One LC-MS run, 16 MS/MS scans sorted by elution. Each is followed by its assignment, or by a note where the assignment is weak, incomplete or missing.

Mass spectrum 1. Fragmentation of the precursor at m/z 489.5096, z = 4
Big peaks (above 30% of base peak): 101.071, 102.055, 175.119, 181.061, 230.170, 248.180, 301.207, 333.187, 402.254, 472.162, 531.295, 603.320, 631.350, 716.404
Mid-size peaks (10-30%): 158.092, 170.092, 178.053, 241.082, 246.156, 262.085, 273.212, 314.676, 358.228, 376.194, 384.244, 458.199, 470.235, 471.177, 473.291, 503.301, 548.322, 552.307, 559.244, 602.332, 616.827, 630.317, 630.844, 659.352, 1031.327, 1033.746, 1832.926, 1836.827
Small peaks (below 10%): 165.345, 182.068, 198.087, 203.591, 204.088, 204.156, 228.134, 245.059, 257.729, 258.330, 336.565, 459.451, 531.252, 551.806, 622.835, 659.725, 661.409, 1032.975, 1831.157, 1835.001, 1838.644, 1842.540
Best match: (+229.16)-ATEQEK(+229.16)DVM(+15.99)DSAR picked at isotope +1 (good)
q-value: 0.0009
Protein's organism: Mus musculus
Annotation: y1 = 175.12, y2 = 246.16, y3 = 333.19, b1 = 301.21, b2 = 402.25, b3 = 531.30, b4 = 659.35, b7^2+ = 630.84, y1-NH3 = 158.09, y5-CH4SO = 531.25, y6-CH4SO = 630.32, b2-H2O = 384.24, a1 = 273.21, a3 = 503.30, internal EK(+229.16)D = 602.33, Q immonium = 101.07, E immonium = 102.06, cleaved tag = 230.17, b7^2+ isotope = 631.35

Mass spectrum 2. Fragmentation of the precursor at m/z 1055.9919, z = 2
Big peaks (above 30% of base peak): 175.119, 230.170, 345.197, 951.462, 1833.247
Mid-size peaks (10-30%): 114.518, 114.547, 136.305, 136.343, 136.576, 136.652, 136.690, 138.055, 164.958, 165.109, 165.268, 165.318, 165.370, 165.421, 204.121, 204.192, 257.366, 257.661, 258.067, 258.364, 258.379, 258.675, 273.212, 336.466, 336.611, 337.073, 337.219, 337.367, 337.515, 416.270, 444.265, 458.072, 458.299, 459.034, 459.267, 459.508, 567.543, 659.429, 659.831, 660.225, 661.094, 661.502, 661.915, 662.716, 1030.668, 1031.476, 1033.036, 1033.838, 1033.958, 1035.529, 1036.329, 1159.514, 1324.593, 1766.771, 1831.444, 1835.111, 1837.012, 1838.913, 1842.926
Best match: (+229.16)-DVGGNNGGSGN(+0.98)GGGAAFSQTR picked at isotope +1 (tentative)
Annotation: y1 = 175.12, y10 = 951.46, y15 = 1324.59, b1 = 345.20, b2 = 444.27, b11 = 1159.51, a2 = 416.27, cleaved tag = 230.17

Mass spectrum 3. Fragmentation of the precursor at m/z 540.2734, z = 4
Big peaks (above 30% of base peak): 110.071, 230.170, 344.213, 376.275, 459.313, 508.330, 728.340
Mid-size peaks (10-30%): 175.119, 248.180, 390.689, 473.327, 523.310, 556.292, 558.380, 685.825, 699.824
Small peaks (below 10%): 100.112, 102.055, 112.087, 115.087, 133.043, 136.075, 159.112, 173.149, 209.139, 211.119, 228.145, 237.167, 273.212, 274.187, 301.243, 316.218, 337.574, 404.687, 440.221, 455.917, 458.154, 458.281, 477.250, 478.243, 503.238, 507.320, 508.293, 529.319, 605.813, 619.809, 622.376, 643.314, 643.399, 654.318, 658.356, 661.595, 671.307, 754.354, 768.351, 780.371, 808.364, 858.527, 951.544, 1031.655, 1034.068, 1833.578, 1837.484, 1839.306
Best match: (+229.16)-NPDGDARPWC(+57.02)HVM(+15.99)K(+229.16) picked at isotope +1 (firm)
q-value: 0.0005
Protein's organism: Mus musculus
Annotation: y1 = 376.28, y2 = 523.31, y3 = 622.38, y9^3+ = 477.25, b1 = 344.21, b3 = 556.29, b5 = 728.34, b7^2+ = 478.24, b9^2+ = 619.81, b10^2+ = 699.82, b11^2+ = 768.35, y2-CH4SO = 459.31, y3-CH4SO = 558.38, a1 = 316.22, internal DARP = 440.22, H immonium = 110.07, R-NH3 immonium = 112.09, C(cam) immonium = 133.04, cleaved tag = 230.17

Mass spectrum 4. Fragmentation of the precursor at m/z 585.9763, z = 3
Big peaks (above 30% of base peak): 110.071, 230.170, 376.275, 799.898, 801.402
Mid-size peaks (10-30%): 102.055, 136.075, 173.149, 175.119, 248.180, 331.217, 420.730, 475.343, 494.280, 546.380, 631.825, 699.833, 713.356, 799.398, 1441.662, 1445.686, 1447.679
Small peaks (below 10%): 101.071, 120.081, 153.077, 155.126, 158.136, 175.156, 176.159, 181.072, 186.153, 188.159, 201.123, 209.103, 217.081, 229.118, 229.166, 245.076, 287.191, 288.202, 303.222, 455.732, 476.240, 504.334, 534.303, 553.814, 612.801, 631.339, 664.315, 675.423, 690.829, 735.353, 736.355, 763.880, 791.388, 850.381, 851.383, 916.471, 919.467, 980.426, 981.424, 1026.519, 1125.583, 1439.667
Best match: no reliable match

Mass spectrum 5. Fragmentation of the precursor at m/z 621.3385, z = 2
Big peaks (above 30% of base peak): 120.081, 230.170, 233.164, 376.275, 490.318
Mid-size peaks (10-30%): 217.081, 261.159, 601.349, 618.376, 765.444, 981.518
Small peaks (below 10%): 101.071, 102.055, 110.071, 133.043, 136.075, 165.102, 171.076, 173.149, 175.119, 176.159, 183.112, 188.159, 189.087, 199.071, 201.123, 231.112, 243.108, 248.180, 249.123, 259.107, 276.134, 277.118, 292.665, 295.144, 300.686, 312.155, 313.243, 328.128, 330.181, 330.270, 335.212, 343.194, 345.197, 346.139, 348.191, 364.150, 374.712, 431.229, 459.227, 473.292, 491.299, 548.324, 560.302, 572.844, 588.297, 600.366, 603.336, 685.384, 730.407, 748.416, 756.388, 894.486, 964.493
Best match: FLSEFQNK(+229.16) (firm)
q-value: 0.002
Protein's organism: Mus musculus
Annotation: y1 = 376.28, y2 = 490.32, y3 = 618.38, y4 = 765.44, y5 = 894.49, y6 = 981.52, b2 = 261.16, b3 = 348.19, y2-NH3 = 473.29, y3-H2O = 600.37, y3-NH3 = 601.35, y4-NH3 = 748.42, y4-NH3^2+ = 374.71, y6-NH3 = 964.49, b3-H2O = 330.18, b4-H2O = 459.23, a2 = 233.16, internal LS-H2O = 183.11, internal SE-CO = 189.09, internal SE-H2O = 199.07, internal LS = 201.12, internal SE = 217.08, internal QN = 243.11, internal EF-CO = 249.12, internal EF-H2O = 259.11, internal FQ = 276.13, internal EF = 277.12, internal SEF-H2O = 346.14, internal SEF = 364.15, Q immonium = 101.07, E immonium = 102.06, F immonium = 120.08, cleaved tag = 230.17

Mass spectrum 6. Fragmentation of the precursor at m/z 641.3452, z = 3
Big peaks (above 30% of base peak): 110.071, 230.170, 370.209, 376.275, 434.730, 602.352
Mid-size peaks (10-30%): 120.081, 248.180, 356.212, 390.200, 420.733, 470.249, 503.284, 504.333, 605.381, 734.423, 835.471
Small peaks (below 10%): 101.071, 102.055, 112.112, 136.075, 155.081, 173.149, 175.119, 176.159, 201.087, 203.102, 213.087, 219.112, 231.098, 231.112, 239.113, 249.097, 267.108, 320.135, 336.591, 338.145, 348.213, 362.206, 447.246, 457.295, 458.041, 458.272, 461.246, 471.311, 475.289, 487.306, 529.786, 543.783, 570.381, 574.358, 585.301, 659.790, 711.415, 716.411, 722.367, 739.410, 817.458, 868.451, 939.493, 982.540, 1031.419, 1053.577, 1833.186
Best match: (+229.16)-C(+57.02)LVHEAFTETQK(+229.16) picked at isotope +1 (firm)
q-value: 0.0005
Annotation: y1 = 376.28, y2 = 504.33, y3 = 605.38, y4 = 734.42, y5 = 835.47, y6 = 982.54, y7 = 1053.58, b1 = 390.20, b2 = 503.28, b3 = 602.35, b4 = 739.41, b4^2+ = 370.21, b5 = 868.45, b5^2+ = 434.73, b6 = 939.49, b6^2+ = 470.25, b7^2+ = 543.78, y2-NH3 = 487.31, y4-H2O = 716.41, y5-H2O = 817.46, b6-H2O^2+ = 461.25, b8-H2O^2+ = 585.30, a1 = 362.21, a2 = 475.29, a3 = 574.36, a4 = 711.42, internal EA = 201.09, internal TE-CO = 203.10, internal TE-H2O = 213.09, internal AF = 219.11, internal TE = 231.10, internal HE-CO = 239.11, internal HE-H2O = 249.10, internal HE = 267.11, internal HEA-H2O = 320.14, internal HEA = 338.15, Q immonium = 101.07, E immonium = 102.06, H immonium = 110.07, F immonium = 120.08, cleaved tag = 230.17

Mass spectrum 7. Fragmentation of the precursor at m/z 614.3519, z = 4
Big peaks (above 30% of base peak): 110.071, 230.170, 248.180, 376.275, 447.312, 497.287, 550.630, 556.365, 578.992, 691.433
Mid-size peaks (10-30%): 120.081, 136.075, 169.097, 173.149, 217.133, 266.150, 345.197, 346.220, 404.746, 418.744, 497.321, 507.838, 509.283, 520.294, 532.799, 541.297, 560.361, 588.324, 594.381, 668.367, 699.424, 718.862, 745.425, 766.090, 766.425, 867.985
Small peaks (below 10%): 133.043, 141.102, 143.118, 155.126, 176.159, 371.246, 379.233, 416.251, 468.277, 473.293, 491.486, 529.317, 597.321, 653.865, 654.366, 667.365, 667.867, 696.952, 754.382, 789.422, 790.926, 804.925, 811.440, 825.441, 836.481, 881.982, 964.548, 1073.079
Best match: (+229.16)-DK(+229.16)EADK(+229.16)DC(+57.02)LPFAK(+229.16) picked at isotope +1 (firm)
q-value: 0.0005
Protein's organism: Mus musculus
Annotation: y1 = 376.28, y2 = 447.31, y3 = 594.38, y4 = 691.43, y4^2+ = 346.22, y6 = 964.55, b1 = 345.20, b3^2+ = 416.25, b5^2+ = 509.28, b7^2+ = 745.43, b7^3+ = 497.29, b8^2+ = 825.44, b8^3+ = 550.63, b9^2+ = 881.98, b9^3+ = 588.32, F immonium = 120.08, C(cam) immonium = 133.04, cleaved tag = 230.17

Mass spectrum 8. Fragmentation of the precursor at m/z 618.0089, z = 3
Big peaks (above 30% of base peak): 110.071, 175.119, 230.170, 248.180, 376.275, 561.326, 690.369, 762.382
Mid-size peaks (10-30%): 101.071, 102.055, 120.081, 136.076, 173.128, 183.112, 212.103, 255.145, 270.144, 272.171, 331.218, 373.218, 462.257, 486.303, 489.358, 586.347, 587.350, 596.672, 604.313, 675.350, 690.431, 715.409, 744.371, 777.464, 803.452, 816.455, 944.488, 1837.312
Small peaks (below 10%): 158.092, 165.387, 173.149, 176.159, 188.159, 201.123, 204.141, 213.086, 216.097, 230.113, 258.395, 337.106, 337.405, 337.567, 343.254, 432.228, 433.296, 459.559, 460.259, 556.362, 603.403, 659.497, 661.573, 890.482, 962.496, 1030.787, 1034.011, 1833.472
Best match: (+229.16)-TM(+15.99)VELSQTQTLTPR picked at isotope +2 (good)
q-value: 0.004
Protein's organism: Mus musculus
Annotation: y1 = 175.12, y2 = 272.17, y3 = 373.22, y4 = 486.30, y5 = 587.35, y6 = 715.41, y7 = 816.46, b1 = 331.22, y1-NH3 = 158.09, y2-NH3 = 255.15, Q immonium = 101.07, E immonium = 102.06, cleaved tag = 230.17

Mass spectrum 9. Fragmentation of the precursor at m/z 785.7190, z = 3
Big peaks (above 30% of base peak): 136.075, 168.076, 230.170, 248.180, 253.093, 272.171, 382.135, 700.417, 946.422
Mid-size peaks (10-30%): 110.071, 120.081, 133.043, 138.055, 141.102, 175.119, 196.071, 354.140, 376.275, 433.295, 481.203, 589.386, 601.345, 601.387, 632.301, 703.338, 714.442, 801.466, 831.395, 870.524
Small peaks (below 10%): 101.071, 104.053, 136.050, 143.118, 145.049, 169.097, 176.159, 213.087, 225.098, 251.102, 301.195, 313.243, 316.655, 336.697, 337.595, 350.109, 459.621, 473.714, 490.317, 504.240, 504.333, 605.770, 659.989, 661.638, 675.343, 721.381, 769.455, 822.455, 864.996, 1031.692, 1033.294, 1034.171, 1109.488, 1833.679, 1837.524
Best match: (+229.16)-GGC(+57.02)QAQDYTSGMGIVN(-17.03)GAK(+229.16) (fair)
Annotation: y1 = 376.28, y3 = 504.33, y4 = 601.35, y5 = 700.42, y7 = 870.52, b3 = 504.24, b4 = 632.30, b5 = 703.34, b6 = 831.40, b7 = 946.42, b8 = 1109.49, a5 = 675.34, Q immonium = 101.07, M immonium = 104.05, C(cam) immonium = 133.04, Y immonium = 136.08, cleaved tag = 230.17

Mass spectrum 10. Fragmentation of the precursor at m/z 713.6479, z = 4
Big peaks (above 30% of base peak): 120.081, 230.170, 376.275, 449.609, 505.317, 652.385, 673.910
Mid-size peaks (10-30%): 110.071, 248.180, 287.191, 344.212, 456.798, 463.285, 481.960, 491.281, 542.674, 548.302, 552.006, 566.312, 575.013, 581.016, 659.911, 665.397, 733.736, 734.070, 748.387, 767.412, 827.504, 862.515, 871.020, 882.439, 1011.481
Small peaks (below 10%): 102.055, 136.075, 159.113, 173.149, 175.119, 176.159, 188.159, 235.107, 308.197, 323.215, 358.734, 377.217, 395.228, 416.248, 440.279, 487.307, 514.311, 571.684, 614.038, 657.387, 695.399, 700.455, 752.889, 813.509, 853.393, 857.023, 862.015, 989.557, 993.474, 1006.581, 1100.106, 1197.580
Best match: (+229.16)-RLSSASTGK(+229.16)PPLSVEDDFEK(+229.16) picked at isotope +1 (firm)
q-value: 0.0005
Protein's organism: Mus musculus
Annotation: y1 = 376.28, y2 = 505.32, y3 = 652.39, y4 = 767.41, y5 = 882.44, y6 = 1011.48, y8 = 1197.58, y11^2+ = 752.89, b6^2+ = 416.25, b8 = 989.56, b9^2+ = 673.91, b9^3+ = 449.61, b10^3+ = 481.96, b11^3+ = 514.31, b12^2+ = 827.50, b12^3+ = 552.01, b13^2+ = 871.02, b13^3+ = 581.02, b14^3+ = 614.04, b16^3+ = 695.40, b17^2+ = 1100.11, b17^3+ = 733.74, y2-H2O = 487.31, y6-H2O = 993.47, b9-NH3^2+ = 665.40, b13-H2O^2+ = 862.02, internal PPL = 308.20, internal PPLS = 395.23, E immonium = 102.06, F immonium = 120.08, cleaved tag = 230.17, b17^3+ isotope = 734.07, b13-H2O^2+ isotope = 862.52

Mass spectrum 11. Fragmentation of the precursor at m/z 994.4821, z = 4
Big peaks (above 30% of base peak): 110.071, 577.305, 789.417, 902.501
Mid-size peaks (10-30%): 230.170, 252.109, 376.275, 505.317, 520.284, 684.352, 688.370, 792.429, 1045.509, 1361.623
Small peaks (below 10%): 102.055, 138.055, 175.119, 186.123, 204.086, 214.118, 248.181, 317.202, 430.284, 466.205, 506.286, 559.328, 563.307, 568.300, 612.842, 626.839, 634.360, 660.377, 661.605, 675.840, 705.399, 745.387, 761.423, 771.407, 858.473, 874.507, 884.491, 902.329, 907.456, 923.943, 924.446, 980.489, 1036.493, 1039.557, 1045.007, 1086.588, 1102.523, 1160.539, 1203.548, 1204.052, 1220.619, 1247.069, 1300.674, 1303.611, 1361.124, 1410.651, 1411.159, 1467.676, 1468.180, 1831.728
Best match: (+229.16)-SLEETLHNVDLSSDDELPRDEEALEDSAEEK(+229.16) picked at isotope +2 (firm)
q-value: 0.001
Protein's organism: Mus musculus
Annotation: y1 = 376.28, y2 = 505.32, y3 = 634.36, y4 = 705.40, y5 = 792.43, y6 = 907.46, y7 = 1036.49, y9 = 1220.62, y14^2+ = 923.94, y15^2+ = 980.49, y16^2+ = 1045.01, y17^2+ = 1102.52, y19^2+ = 1203.55, y20^2+ = 1247.07, y21^2+ = 1303.61, y22^2+ = 1361.12, y23^2+ = 1410.65, y24^2+ = 1467.68, b1 = 317.20, b2 = 430.28, b3 = 559.33, b4 = 688.37, b5 = 789.42, b6 = 902.50, b7 = 1039.56, b7^2+ = 520.28, b8^2+ = 577.31, b9^2+ = 626.84, b10^2+ = 684.35, b5-H2O = 771.41, b6-H2O = 884.49, b8-H2O^2+ = 568.30, b10-NH3^2+ = 675.84, a4 = 660.38, a5 = 761.42, a6 = 874.51, internal NV-CO = 186.12, internal NV = 214.12, internal HN = 252.11, internal HNVD = 466.21, E immonium = 102.06, H immonium = 110.07, cleaved tag = 230.17, y14^2+ isotope = 924.45, y16^2+ isotope = 1045.51, y19^2+ isotope = 1204.05, y22^2+ isotope = 1361.62, y23^2+ isotope = 1411.16, y24^2+ isotope = 1468.18

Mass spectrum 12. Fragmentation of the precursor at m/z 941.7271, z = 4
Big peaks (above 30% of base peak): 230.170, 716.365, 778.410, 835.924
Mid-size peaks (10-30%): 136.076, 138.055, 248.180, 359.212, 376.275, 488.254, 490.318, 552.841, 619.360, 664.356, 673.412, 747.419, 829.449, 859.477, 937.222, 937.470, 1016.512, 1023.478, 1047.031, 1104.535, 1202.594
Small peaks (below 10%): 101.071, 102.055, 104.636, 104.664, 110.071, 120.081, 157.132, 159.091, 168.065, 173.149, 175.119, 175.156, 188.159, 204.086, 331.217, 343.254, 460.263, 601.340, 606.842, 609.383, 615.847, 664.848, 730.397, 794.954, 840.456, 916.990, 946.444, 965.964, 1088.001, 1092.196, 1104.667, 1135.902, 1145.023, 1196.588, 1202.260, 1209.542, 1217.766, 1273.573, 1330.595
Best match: (+229.16)-EEIDLLNRDLDDMEDENEQLK(+229.16)QENK(+229.16) picked at isotope +1 (firm)
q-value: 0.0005
Protein's organism: Mus musculus
Annotation: y1 = 376.28, y2 = 490.32, y3 = 619.36, y4 = 747.42, y5 = 1104.67, y5^2+ = 552.84, y6 = 1217.77, y6^2+ = 609.38, y7^2+ = 673.41, y9^2+ = 794.95, y10^2+ = 859.48, y11^2+ = 916.99, y13^2+ = 1047.03, y14^2+ = 1104.54, y21^3+ = 1016.51, b1 = 359.21, b2 = 488.25, b3 = 601.34, b4 = 716.37, b5 = 829.45, b8^2+ = 606.84, b9^2+ = 664.36, b11^2+ = 778.41, b12^2+ = 835.92, b14^2+ = 965.96, b15^2+ = 1023.48, b16^2+ = 1088.00, b17^2+ = 1145.02, b18^2+ = 1209.54, b19^2+ = 1273.57, y4-NH3 = 730.40, a1 = 331.22, a2 = 460.26, prec-NH3^4+ = 937.22, Q immonium = 101.07, E immonium = 102.06, cleaved tag = 230.17, prec-NH3^4+ isotope = 937.47

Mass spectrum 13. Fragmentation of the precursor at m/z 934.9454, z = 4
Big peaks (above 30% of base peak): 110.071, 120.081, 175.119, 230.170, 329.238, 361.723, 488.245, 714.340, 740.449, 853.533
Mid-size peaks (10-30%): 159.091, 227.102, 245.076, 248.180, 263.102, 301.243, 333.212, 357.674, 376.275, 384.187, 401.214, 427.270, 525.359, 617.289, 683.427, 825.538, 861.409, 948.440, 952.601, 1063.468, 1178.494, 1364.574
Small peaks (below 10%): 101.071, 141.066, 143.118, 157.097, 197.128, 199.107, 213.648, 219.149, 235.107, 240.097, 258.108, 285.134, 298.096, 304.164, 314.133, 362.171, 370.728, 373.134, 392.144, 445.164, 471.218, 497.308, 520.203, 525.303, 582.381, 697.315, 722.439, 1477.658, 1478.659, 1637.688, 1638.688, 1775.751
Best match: (+229.16)-VPVGTGLVFDEQLNDFHC(+57.02)LWDDSFPESPER picked at isotope +2 (good) or (+229.16)-VPVGTGLVFDEQLN(+0.98)DFHC(+57.02)LWDDSFPESPER picked at isotope +1 (speculative)
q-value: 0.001
Protein's organism: Mus musculus
Annotation, assuming the first: y1 = 175.12, y2 = 304.16, y3 = 401.21, y4 = 488.25, y5 = 617.29, y6 = 714.34, y6^2+ = 357.67, y7 = 861.41, y8 = 948.44, y9 = 1063.47, y10 = 1178.49, y11 = 1364.57, y12 = 1477.66, y13 = 1637.69, b1 = 329.24, b3 = 525.36, b4 = 582.38, b5 = 683.43, b6 = 740.45, b7 = 853.53, b8 = 952.60, y3-NH3 = 384.19, y4-NH3 = 471.22, y6-NH3 = 697.32, b6-H2O = 722.44, a1 = 301.24, a7 = 825.54, internal VG = 157.10, internal PV = 197.13, internal PE-CO = 199.11, internal PE = 227.10, internal SF = 235.11, internal EQ-H2O = 240.10, internal DE = 245.08, internal EQ = 258.11, internal FD = 263.10, internal FH = 285.13, internal HC(+57.02) = 298.10, internal PES = 314.13, internal VFD = 362.17, internal DEQ = 373.13, internal FDE = 392.14, internal FHC(+57.02) = 445.16, internal FDEQ = 520.20, internal PVGTGL = 525.30, Q immonium = 101.07, H immonium = 110.07, F immonium = 120.08, W immonium = 159.09, cleaved tag = 230.17, y12 isotope = 1478.66, y13 isotope = 1638.69

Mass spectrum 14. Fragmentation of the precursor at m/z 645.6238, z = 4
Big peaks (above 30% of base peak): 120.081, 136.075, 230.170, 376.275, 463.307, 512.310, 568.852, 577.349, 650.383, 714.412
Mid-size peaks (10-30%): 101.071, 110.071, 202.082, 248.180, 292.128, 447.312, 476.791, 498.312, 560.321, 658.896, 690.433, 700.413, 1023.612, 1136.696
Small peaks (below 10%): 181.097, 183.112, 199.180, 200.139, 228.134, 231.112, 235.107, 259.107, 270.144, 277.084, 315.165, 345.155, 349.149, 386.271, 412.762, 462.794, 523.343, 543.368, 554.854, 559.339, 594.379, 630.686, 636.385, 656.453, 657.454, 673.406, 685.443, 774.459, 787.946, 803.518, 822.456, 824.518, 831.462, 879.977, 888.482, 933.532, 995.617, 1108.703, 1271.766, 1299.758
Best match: (+229.16)-RPIVEQALYQFSNLLNSK(+229.16) picked at isotope +1 (firm)
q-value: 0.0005
Annotation: y1 = 376.28, y2 = 463.31, y3 = 577.35, y4 = 690.43, y5 = 803.52, b1 = 386.27, b5 = 824.52, b5^2+ = 412.76, b6^2+ = 476.79, b7 = 1023.61, b7^2+ = 512.31, b8 = 1136.70, b8^2+ = 568.85, b9 = 1299.76, b9^2+ = 650.38, b10^2+ = 714.41, b11^2+ = 787.95, b12^2+ = 831.46, b13^2+ = 888.48, y3-H2O = 559.34, y3-NH3 = 560.32, y4-NH3 = 673.41, b12-H2O^2+ = 822.46, b13-NH3^2+ = 879.98, a7 = 995.62, a8 = 1108.70, a9 = 1271.77, internal NL-CO = 200.14, internal SN = 202.08, internal NL = 228.13, internal FS = 235.11, internal YQ = 292.13, internal SNL = 315.17, internal FSN = 349.15, Q immonium = 101.07, F immonium = 120.08, Y immonium = 136.08, cleaved tag = 230.17

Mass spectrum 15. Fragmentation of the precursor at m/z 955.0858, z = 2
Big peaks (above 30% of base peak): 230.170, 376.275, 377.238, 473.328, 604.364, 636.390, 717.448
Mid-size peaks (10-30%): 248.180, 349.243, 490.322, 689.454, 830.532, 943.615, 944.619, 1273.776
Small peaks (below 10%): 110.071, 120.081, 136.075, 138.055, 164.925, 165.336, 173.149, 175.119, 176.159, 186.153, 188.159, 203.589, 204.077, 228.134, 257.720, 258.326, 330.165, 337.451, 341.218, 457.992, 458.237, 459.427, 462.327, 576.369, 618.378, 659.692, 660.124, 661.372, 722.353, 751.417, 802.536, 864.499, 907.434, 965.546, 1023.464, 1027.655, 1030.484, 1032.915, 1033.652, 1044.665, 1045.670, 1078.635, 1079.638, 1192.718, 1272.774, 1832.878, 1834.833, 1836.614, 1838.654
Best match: (+229.16)-FLNLLLTLDYPK(+229.16) picked at isotope +1 (firm)
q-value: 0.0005
Protein's organism: Mus musculus
Annotation: y1 = 376.28, y2 = 473.33, y3 = 636.39, y4 = 751.42, y5 = 864.50, y6 = 965.55, y7 = 1078.64, b1 = 377.24, b2 = 490.32, b3 = 604.36, b4 = 717.45, b5 = 830.53, b6 = 943.62, b7 = 1044.67, b9 = 1272.77, y3-H2O = 618.38, a1 = 349.24, a2 = 462.33, a3 = 576.37, a4 = 689.45, a5 = 802.54, internal LN = 228.13, internal TLD = 330.17, internal LNL = 341.22, F immonium = 120.08, Y immonium = 136.08, cleaved tag = 230.17, b6 isotope = 944.62, b7 isotope = 1045.67, y7 isotope = 1079.64, b9 isotope = 1273.78

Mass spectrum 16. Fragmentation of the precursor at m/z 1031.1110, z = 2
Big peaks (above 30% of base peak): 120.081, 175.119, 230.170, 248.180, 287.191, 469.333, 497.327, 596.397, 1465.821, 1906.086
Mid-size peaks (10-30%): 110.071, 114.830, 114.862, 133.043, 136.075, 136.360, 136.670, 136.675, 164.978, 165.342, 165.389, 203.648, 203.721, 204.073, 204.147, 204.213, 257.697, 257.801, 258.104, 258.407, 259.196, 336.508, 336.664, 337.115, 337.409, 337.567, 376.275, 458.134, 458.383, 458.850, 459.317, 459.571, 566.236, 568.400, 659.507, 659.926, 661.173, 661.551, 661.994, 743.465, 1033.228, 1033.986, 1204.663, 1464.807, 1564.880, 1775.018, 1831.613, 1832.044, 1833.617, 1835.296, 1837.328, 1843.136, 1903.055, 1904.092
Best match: (+229.16)-GPLVFLEQALIQYALR picked at isotope +1 (fair)
Annotation: y1 = 175.12, y10 = 1204.66, y12 = 1464.81, b1 = 287.19, b3 = 497.33, b4 = 596.40, b5 = 743.47, a1 = 259.20, a3 = 469.33, a4 = 568.40, F immonium = 120.08, Y immonium = 136.08, cleaved tag = 230.17, y12 isotope = 1465.82

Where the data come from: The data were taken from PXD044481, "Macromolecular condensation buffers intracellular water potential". Organism of origin: Mus musculus. Primary mouse lung fibroblasts were adapted for two weeks to different temperatures and medium osmolarities to study proteome and phosphoproteome adaptation to changes in water potential. Ten samples (five conditions in duplicate) were TMT-labelled, pooled and fractionated. The sample: material: primary lung fibroblasts; tmt channels: control, hypoosmotic, hyperosmotic, low temperature, high temperature (duplicates) mixed in one run. Digestion protease: trypsin. Instrument = Q Exactive; fragmentation = HCD.